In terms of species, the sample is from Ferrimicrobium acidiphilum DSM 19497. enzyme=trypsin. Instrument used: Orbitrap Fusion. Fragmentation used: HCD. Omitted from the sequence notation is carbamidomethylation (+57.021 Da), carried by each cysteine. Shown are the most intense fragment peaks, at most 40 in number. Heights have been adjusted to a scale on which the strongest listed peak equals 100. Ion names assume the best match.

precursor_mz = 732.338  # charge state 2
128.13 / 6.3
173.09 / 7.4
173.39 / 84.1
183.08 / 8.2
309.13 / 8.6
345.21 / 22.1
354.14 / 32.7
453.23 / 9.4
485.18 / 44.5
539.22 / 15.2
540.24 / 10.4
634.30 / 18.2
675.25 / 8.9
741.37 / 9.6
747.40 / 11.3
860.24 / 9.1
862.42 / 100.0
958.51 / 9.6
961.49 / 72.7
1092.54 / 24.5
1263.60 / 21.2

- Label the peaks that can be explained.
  [(345.21, "y3"), (634.30, "y6"), (747.40, "y7"), (862.42, "y8"), (961.49, "y9"), (1092.54, "y10"), (1263.60, "y12"), (183.08, "b2-H2O"), (354.14, "b4-H2O"), (485.18, "b5-H2O"), (173.09, "a2")]

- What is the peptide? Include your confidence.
  EAGNMVDLDSSPTK
Assignment confidence: very strong, 99%
Other possibilities: none found

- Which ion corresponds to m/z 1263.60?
  m/z 1263.60 is y12: the last 12 residues (GNMVDLDSSPTK), charge 1+.